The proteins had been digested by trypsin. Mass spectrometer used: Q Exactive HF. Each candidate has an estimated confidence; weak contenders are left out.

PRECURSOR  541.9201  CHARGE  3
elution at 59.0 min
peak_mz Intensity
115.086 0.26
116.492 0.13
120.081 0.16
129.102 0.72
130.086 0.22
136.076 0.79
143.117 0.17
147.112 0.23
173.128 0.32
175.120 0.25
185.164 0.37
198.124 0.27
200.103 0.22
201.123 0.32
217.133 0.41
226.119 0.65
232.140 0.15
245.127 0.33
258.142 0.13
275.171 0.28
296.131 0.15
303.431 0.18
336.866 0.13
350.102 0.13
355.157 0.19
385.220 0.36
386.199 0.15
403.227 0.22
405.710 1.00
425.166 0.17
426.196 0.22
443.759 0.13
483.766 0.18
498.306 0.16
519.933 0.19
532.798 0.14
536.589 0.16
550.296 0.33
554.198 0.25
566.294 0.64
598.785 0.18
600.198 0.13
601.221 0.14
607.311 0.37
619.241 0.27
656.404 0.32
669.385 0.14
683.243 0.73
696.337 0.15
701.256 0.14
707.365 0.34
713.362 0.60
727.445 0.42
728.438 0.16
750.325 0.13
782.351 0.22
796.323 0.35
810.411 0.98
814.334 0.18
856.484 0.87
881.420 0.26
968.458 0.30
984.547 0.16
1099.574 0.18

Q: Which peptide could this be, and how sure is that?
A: EM(+15.99)GHTELPFYQQK (prob. 99%)

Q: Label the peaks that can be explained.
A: y1 +K 147.112 | y2 +Q 275.171 | y3 +Q 403.227 | y4 +Y 566.294 | y5 +F 713.362 | y6 +P 810.411 | y6++ 405.710 | b6 701.256 | b7 +L 814.334 | y1-H2O 129.102 | y1-NH3 130.086 | y2-NH3 258.142 | y3-H2O 385.220 | y3-NH3 386.199 | y5-NH3 696.337 | b5-H2O 554.198 | b6-H2O 683.243 | b7-H2O 796.323 | immonium F 120.081 | immonium Y 136.076

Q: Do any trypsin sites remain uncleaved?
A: The peptide contains none.

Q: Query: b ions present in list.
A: b6 and b7.

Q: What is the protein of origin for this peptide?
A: DinB family protein (BATR1942_03850, A0ABN3Z924), residues 141 to 153.